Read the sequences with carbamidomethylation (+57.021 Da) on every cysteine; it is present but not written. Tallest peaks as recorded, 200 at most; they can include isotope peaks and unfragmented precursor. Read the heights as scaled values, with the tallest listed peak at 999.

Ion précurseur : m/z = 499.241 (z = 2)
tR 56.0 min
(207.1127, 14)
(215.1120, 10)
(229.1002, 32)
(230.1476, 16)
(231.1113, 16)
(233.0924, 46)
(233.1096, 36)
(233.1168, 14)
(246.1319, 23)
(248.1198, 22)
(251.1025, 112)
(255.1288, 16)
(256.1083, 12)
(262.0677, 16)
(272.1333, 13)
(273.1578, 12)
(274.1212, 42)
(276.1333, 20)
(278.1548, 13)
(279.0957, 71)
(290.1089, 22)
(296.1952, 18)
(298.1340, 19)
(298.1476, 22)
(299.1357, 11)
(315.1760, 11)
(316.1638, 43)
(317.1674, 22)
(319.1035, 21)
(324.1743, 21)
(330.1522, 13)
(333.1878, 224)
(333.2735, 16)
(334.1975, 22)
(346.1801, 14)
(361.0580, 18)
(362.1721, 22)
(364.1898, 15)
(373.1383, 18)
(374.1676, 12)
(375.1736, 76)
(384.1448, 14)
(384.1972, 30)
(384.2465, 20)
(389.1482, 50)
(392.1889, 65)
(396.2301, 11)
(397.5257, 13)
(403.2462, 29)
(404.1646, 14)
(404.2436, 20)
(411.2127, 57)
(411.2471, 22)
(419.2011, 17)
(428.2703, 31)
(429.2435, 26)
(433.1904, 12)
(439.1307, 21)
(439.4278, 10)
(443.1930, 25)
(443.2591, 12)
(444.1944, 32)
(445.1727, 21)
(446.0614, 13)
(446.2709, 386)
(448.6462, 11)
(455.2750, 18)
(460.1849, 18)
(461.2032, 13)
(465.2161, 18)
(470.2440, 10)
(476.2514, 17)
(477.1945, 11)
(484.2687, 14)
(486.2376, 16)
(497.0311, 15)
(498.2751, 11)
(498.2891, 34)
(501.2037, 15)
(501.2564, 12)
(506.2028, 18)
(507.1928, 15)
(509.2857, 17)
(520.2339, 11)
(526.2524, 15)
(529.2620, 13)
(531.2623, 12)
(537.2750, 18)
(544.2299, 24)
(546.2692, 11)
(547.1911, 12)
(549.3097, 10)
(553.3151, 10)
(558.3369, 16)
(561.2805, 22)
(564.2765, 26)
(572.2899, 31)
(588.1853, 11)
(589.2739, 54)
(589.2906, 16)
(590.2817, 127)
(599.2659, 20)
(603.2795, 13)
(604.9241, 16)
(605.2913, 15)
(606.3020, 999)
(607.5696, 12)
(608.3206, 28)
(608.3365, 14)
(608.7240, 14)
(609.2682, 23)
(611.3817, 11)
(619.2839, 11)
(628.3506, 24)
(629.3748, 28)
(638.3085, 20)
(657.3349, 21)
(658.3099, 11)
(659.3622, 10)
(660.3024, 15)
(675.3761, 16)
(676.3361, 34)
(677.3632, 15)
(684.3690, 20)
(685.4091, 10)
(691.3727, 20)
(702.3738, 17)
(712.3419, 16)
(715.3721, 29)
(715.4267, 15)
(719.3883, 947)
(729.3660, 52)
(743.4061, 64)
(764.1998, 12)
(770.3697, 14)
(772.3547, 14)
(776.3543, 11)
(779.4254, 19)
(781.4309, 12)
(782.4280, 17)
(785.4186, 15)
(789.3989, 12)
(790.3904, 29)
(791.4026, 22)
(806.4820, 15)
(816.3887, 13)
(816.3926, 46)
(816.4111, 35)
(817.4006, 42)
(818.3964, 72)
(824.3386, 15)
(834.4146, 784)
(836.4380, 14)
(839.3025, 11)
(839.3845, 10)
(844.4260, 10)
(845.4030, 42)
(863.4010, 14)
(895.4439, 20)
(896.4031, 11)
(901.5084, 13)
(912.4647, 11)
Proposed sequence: YDLCITGR, probability 99%
Modifications: only the fixed ones; Matched intensity: 56%; Cleavages seen: 5 of 7; Neutral mass: 996.467 Da
Identified fragments:
  606.3020 y5
  719.3883 y6
  834.4146 y7
  446.2709 y4
  333.1878 y3
  251.1025 a2
  279.0957 b2
  589.2739 y5-NH3
  389.1482 DLC internal
  316.1638 y3-NH3
  274.1212 LC internal
  816.4111 y7-H2O
  429.2435 y4-NH3
  364.1898 a3
  374.1676 b3-H2O
  315.1760 y3-H2O
  215.1120 y2-NH3

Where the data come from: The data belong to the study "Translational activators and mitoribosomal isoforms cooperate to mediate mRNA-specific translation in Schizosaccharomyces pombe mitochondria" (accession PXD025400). Species: Schizosaccharomyces pombe 927. Anti-cMyc immunoprecipitation from mitochondria (Mg2+), short SDS-PAGE migration, Coomassie staining, in-gel trypsin digestion; nanoElute C18 Aurora column 100 min gradient, timsTOF Pro PASEF DDA, m/z 100-1700. The sample: material: mitochondria; extract: anti-cMyc immunoprecipitate. The proteins were cleaved with trypsin. The measurements were made on timsTOF Pro.